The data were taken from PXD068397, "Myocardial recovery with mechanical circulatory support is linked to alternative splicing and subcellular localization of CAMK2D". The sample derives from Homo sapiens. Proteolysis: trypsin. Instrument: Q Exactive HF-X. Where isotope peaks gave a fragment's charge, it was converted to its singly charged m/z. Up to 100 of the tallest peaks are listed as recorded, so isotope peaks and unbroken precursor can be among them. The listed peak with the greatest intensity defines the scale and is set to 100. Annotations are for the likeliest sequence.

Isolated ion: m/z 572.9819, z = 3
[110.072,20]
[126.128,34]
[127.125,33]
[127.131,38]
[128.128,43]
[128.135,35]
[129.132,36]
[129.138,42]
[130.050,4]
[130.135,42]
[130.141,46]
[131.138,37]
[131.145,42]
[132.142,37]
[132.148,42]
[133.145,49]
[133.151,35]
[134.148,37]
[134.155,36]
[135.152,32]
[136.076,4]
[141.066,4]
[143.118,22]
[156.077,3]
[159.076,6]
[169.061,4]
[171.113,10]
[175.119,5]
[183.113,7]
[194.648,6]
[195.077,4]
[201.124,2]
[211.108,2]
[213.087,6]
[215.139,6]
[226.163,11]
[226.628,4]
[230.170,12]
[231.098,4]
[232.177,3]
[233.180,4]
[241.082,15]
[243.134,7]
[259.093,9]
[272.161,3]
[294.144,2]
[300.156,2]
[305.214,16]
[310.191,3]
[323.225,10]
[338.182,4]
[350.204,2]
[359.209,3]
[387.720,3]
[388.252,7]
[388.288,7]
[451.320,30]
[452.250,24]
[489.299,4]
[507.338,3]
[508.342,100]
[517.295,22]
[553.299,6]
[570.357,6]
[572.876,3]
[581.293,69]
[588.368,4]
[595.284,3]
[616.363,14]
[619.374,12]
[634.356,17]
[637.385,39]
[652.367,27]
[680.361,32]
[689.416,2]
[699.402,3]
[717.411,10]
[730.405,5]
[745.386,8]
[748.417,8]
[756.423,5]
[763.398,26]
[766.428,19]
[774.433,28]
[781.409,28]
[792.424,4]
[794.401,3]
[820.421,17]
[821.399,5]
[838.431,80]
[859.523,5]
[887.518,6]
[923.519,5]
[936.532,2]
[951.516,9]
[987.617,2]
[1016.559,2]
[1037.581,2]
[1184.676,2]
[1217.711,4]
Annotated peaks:
451.320	y1 +K(+304.21)
226.163	y1++
508.342	y2 +G
637.385	y3 +E
766.428	y4 +E
936.532	y6 +GL
1037.581	y7 +T
452.250	b1 +(+304.21)-M(+15.99)
581.293	b2 +E
680.361	b3 +V
781.409	b4 +T
838.431	b5 +G
951.516	b6 +L
619.374	y3-H2O
310.191	y3-H2O++
748.417	y4-H2O
517.295	b2-CH4SO
616.363	b3-CH4SO
717.411	b4-CH4SO
763.398	b4-H2O
774.433	b5-CH4SO
820.421	b5-H2O
887.518	b6-CH4SO
1016.559	b7-CH4SO
553.299	a2
652.367	a3
923.519	a6
141.066	internal-TG-H2O
143.118	internal-GL-CO
159.076	internal-TG
171.113	internal-GL
183.113	internal-VT-H2O
201.124	internal-VT
215.139	internal-LE-CO
231.098	internal-EE-CO
241.082	internal-EE-H2O
243.134	internal-LE
259.093	internal-EE
272.161	internal-TGL
300.156	internal-GLE
305.214	intact tag
126.128	reporter
127.125	reporter
127.131	reporter
128.128	reporter
128.135	reporter
129.132	reporter
129.138	reporter
130.135	reporter
130.141	reporter
131.138	reporter
131.145	reporter
132.142	reporter
132.148	reporter
133.145	reporter
133.151	reporter
134.148	reporter
134.155	reporter
135.152	reporter
Plausible peptides:
- (+304.21)-M(+15.99)EVTGLEEGK(+304.21) (prob. 99%)
Modified residues: a TMTpro tag on the N-terminus, oxidation on M1 and a TMTpro tag on K10
Formula: C61[13C]14H127N13[15N]4O25S
Calculated monoisotopic mass: 1715.9261 Da
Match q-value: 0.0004
Source protein: Titin (TTN, Q8WZ42)
Measured neutral mass: 1715.924 Da
Stretches of unproven order: none